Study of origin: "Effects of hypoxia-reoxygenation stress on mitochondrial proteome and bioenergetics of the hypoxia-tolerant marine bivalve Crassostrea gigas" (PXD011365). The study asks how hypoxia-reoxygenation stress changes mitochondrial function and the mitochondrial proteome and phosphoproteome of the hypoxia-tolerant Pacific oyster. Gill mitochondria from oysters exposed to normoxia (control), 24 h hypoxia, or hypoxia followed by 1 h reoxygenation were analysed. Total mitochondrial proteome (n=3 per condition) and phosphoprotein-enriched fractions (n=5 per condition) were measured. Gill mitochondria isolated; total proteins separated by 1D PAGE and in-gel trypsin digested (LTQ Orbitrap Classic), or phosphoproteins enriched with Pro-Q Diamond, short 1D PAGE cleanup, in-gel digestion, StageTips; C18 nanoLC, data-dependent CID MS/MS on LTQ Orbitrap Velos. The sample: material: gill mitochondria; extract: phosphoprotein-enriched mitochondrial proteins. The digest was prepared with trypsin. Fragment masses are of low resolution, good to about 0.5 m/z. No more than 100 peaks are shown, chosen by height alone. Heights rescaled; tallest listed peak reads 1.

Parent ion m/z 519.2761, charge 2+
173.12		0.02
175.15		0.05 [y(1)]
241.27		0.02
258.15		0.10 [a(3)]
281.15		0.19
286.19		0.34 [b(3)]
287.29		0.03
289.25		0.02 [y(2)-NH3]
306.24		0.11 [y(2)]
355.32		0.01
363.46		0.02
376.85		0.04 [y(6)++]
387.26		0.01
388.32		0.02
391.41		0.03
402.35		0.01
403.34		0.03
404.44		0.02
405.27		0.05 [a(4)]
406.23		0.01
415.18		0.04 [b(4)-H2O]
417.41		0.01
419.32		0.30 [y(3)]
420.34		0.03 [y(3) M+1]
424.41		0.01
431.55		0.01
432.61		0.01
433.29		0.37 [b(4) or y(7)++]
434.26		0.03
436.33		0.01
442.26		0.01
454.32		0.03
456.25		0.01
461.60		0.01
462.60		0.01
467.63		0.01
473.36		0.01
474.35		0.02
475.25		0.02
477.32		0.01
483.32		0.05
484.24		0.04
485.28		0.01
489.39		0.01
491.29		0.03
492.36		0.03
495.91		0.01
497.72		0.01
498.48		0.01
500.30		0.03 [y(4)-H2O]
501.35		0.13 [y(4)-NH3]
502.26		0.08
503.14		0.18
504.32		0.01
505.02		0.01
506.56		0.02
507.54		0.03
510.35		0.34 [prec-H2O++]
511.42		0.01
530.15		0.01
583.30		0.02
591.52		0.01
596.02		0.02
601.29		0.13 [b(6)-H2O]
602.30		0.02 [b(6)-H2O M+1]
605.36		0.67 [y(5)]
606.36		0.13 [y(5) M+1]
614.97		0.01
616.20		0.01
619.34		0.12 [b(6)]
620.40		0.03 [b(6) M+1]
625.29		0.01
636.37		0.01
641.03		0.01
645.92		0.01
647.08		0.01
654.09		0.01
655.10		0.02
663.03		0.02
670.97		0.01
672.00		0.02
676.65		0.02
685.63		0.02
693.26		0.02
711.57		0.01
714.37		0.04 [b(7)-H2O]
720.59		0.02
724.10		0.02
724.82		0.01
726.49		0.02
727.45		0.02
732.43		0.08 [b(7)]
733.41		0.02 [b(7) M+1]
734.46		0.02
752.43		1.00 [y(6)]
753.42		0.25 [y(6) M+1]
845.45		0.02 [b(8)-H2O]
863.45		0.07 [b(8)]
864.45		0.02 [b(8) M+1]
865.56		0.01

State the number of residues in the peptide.
Residue count: 9.

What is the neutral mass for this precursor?
The neutral mass is 1036.538 Da, from (m/z − 1.00728) × 2.

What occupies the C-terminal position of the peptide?
It is arginine (R).

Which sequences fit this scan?
DGLFSVIMR
P(correct): 0.99

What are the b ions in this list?
b3, b6, b7 and b8.